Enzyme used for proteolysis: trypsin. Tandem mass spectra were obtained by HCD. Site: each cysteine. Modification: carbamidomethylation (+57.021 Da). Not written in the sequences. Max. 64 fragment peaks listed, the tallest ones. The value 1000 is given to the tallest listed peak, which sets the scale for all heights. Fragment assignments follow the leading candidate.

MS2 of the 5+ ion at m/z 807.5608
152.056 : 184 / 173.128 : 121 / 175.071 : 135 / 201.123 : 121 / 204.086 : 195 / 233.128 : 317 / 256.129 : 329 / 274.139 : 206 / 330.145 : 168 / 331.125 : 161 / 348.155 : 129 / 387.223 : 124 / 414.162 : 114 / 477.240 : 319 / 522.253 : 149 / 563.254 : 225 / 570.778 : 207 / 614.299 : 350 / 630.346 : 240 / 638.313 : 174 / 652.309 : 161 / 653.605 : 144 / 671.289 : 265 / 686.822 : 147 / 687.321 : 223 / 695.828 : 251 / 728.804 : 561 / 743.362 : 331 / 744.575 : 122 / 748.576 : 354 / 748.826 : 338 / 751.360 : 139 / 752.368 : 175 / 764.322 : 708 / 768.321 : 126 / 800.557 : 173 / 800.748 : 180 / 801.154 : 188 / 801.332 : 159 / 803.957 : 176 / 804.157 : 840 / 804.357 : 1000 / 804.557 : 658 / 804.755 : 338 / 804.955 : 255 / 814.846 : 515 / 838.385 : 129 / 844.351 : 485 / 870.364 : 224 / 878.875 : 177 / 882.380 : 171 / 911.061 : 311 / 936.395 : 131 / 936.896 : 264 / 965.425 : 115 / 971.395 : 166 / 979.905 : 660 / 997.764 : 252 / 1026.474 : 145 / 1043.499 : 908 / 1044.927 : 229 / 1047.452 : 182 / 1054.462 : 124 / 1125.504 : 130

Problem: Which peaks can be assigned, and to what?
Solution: 477.240 = y4+, 614.299 = y5+, 751.360 = y6+, 838.385 = y7+, 1054.462 = y9+, 1125.504 = y10+, 563.254 = y10++, 671.289 = y12++, 728.804 = y13++, 764.322 = y14++, 814.846 = y15++, 878.875 = y16++, 936.395 = y17++, 979.905 = y18++, 653.605 = y18+++, 768.321 = y21+++, 844.351 = y23+++, 911.061 = y25+++, 997.764 = y27+++, 175.071 = b2+, 274.139 = b3+, 387.223 = b4+, 630.346 = b6+, 1043.499 = b10+, 522.253 = b10++, 570.778 = b11++, 652.309 = b12++, 695.828 = b13++, 752.368 = b14++, 870.364 = y16-NH3++, 971.395 = y18-NH3++, 256.129 = b3-H2O+, 1026.474 = b10-NH3+, 686.822 = b13-H2O++, 743.362 = b14-H2O++, 803.957 = p-H2O^5, 804.157 = p-NH3^5, 173.128 = int. SL-CO, 201.123 = int. SL, 330.145 = int. PYS-H2O, 331.125 = int. DNT, 348.155 = int. PYS, 414.162 = int. PDSN, 687.321 = b13-H2O++ 13C, 804.357 = p-NH3^5 13C, 804.557 = p-NH3^5 13C2, 804.755 = p-NH3^5 13C3, 936.896 = y17++ 13C

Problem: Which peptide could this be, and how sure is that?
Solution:
1. SSVLKDPDSNPYSLLDNTESDQTADTDASESHHSTNR (0.99)

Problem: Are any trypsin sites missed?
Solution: Total missed: 1 (after K5).

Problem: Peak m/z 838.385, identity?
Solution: For m/z 838.385, the assignment is y7+: the last 7 residues (SHHSTNR), charge 1+.